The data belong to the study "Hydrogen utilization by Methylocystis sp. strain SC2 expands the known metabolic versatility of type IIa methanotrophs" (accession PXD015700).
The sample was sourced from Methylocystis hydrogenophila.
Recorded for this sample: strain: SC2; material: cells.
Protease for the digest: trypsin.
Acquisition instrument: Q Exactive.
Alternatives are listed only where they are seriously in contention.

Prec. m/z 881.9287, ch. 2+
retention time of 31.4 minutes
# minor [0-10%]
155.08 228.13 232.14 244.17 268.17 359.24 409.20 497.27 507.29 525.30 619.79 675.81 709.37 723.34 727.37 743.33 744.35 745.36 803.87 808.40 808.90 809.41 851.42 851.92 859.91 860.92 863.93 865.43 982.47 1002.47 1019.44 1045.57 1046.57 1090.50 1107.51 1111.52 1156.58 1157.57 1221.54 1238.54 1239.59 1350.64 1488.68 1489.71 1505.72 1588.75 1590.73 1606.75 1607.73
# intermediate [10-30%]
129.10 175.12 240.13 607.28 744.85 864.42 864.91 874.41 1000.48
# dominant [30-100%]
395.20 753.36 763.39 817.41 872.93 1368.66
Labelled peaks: PG internal (155.08); y1 (175.12); y2 (232.14); b2-18 (240.13); PGI internal (268.17); y3 (395.20); b5-18 (507.29); b5 (525.30); y5 (607.28); y11^2 (619.79); b7-18 (709.37); y14-18^2 (744.35); y14-17^2 (744.85); y14^2 (753.36); y6 (763.39); y15-18^2 (808.40); y15-17^2 (808.90); y15^2 (817.41); precursor-18^2 (872.93); b10-18 (982.47); b10 (1000.48); y9-17 (1019.44); y10-17 (1090.50); y10 (1107.51); b11 (1156.58); y11-17 (1221.54); b13-18 (1350.64); b13 (1368.66); y14-17 (1488.68); y14 (1505.72); b15 (1588.75)
Peptide: EKPGIMAGTDRPDYGR (0.99)
Molecular formula: C74H119N23O25S
Theoretical neutral mass: 1761.8468 Da
Precursor mass error: -2.3 ppm
Bond coverage: 9 of 15
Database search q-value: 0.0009
From protein: K(+)-insensitive pyrophosphate-energized proton pump (hppA, A0ABX6EN50)
Location: 576-591
Observed mass: 1761.843 Da
Order taken from the database: P3-I5, A7-D10, P12-D13